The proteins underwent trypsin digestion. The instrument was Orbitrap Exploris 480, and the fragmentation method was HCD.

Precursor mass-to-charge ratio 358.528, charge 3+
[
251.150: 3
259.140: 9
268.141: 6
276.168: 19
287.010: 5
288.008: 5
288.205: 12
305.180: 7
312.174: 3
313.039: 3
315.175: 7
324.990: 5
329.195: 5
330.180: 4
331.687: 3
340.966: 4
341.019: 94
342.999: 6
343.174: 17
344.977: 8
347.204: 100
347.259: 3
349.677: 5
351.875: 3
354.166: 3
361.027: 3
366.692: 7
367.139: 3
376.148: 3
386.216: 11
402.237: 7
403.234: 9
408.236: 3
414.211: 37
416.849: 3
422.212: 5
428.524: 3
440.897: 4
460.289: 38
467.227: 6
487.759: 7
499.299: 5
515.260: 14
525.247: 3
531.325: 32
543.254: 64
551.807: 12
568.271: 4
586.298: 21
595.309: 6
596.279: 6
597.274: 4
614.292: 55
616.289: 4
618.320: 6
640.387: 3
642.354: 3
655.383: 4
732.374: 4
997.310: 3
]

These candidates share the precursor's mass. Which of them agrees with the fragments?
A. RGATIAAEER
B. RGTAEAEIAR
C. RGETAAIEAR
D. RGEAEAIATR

The answer is D.

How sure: high, 99%
Matched peaks:
259.14  y2-NH3
276.17  y2
329.20  y3-H2O
330.18  y3-NH3
343.17  b3
347.20  y3
386.22  a4
414.21  b4
422.21  y8-NH3++
460.29  y4
515.26  a5
525.25  b5-H2O
531.33  y5
543.25  b5
586.30  a6
596.28  b6-H2O
614.29  b6
642.35  y6-H2O